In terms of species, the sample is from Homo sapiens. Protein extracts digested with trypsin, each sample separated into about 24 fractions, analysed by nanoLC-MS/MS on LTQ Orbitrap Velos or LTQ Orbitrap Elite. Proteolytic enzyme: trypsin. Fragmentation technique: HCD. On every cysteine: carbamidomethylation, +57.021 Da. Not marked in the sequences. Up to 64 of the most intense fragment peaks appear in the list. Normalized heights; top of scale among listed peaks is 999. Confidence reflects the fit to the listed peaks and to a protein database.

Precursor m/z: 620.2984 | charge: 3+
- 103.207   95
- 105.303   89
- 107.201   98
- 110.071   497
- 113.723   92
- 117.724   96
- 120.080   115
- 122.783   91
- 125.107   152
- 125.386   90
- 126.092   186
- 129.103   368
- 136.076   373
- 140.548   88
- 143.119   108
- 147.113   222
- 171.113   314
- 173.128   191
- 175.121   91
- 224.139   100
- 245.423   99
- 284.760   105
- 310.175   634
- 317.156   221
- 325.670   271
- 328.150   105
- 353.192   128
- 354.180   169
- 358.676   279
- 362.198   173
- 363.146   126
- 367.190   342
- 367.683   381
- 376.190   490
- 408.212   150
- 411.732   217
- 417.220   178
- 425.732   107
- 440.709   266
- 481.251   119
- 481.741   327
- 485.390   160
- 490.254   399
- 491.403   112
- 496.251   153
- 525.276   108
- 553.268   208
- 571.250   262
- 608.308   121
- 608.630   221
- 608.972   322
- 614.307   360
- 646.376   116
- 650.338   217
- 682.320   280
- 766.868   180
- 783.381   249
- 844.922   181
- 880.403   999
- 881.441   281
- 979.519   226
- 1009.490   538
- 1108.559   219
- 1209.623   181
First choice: [Acetyl]-KADGVHTVEPTEAGDYK
Match probability: 0.99
Formula: C80H123N21O30
Monoisotopic mass: 1857.8745 Da
Precursor error: -0.6 ppm
Intensity explained: 56%
Backbone bonds with an ion: 9 of 16
Source protein: Transmembrane emp24 domain-containing protein 1 (TMED1, Q13445)
Location: 88-104
Measured neutral mass: 1857.873 Da
Order not shown by the fragments: A2-H6, P10-T11, A13-D15
Assigned peaks:
immonium H 110.071
y1-18 129.103
immonium Y 136.076
a1 143.119
y1 147.113
b1 171.113
b2-18 224.139
y2 310.175
b6-17^2 317.156
b6^2 325.670
b7-18^2 367.190
b7-17^2 367.683
b7^2 376.190
b8-17^2 417.220
b8^2 425.732
y8^2 440.709
b9-18^2 481.251
b9-17^2 481.741
b9^2 490.254
b5-17 496.251
y5 553.268
prec-18^3 614.307
b6 650.338
y6 682.320
b15-17^2 766.868
y8 880.403